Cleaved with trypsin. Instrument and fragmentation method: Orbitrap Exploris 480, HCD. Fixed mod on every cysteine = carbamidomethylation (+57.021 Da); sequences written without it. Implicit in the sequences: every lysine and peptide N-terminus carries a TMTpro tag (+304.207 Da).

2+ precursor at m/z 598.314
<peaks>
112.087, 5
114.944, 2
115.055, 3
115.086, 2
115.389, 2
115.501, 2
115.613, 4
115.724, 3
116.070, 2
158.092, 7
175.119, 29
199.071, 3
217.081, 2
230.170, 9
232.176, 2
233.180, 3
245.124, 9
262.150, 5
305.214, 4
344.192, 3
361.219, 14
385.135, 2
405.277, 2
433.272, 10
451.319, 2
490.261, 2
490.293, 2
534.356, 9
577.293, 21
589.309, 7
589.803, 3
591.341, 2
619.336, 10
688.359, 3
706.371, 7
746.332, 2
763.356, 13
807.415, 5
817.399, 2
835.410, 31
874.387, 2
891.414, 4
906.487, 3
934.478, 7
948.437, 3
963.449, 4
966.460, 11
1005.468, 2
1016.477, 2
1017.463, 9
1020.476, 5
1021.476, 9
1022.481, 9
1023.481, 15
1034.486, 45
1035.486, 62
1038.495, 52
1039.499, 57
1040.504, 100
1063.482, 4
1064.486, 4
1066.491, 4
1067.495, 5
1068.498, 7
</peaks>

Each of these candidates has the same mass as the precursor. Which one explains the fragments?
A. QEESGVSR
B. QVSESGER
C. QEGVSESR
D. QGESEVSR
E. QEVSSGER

Answer D: QGESEVSR. How many b and y ions match? 7 for A, 3 for B, 7 for C, 12 for D and 3 for E.

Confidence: confident, 99%
Peak labels: [(112.087, "immonium R-NH3"), (158.092, "y1-NH3"), (175.119, "y1"), (245.124, "y2-NH3"), (262.150, "y2"), (305.214, "intact tag"), (344.192, "y3-NH3"), (361.219, "y3"), (405.277, "a1"), (433.272, "b1"), (490.261, "y4"), (490.293, "b2"), (577.293, "y5"), (589.309, "precursor-H2O^2"), (589.803, "precursor-NH3^2"), (591.341, "a3"), (619.336, "b3"), (688.359, "b4-H2O"), (706.371, "b4"), (746.332, "y7-NH3"), (763.356, "y7"), (807.415, "a5"), (817.399, "b5-H2O"), (835.410, "b5"), (906.487, "a6"), (934.478, "b6")]